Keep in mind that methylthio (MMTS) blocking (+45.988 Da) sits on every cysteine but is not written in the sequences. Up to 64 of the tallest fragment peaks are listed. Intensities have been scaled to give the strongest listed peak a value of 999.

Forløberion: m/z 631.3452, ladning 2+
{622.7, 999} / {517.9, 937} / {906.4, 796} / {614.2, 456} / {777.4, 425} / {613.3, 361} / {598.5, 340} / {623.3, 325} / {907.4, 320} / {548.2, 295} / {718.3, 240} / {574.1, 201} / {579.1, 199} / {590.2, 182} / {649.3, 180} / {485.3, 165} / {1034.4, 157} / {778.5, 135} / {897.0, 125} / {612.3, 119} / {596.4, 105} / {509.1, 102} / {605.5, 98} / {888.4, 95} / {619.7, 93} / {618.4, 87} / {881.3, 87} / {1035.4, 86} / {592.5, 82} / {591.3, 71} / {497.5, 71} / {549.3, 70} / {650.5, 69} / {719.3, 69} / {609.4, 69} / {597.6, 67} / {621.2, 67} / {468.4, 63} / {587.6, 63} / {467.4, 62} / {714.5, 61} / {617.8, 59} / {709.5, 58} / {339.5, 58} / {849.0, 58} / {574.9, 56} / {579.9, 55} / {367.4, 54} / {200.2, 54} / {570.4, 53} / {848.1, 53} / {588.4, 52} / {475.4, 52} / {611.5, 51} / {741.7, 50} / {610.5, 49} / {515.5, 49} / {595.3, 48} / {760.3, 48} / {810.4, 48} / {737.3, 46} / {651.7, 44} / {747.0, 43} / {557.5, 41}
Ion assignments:
mz,ion
200.2,a2
467.4,b4-H2O
468.4,b4-NH3
485.3,b4
517.9,y8 2+
548.2,y4
549.3,y4 isotope
595.3,b5-H2O
596.4,b5-NH3
613.3,b5
622.7,prec-H2O 2+
623.3,prec-NH3 2+
649.3,y5
650.5,y5 isotope
714.5,b6
760.3,y6-NH3
777.4,y6
778.5,y6 isotope
888.4,y7-H2O
906.4,y7
907.4,y7 isotope
1034.4,y8
1035.4,y8 isotope
Top candidate: NLKEQTPLYR 99%
Modifications: none | Molecular formula: C56H92N16O17 | Explained intensity: 60% | Backbone bonds with an ion: 5 of 9 | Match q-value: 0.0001 | Source protein: 60S ribosomal protein L18a (BEMITA_LOCUS12280, A0A9P0AMH8) | Taxon: Bemisia tabaci

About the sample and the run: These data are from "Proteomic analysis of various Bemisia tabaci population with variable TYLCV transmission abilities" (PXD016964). Organism: Bemisia tabaci. Recorded for this sample: material: whole adult insects; medium: cotton seedlings. The enzyme used for digestion was trypsin. Spectra from LTQ Orbitrap Velos. Low-resolution MS/MS; allow 0.5 m/z on fragment masses.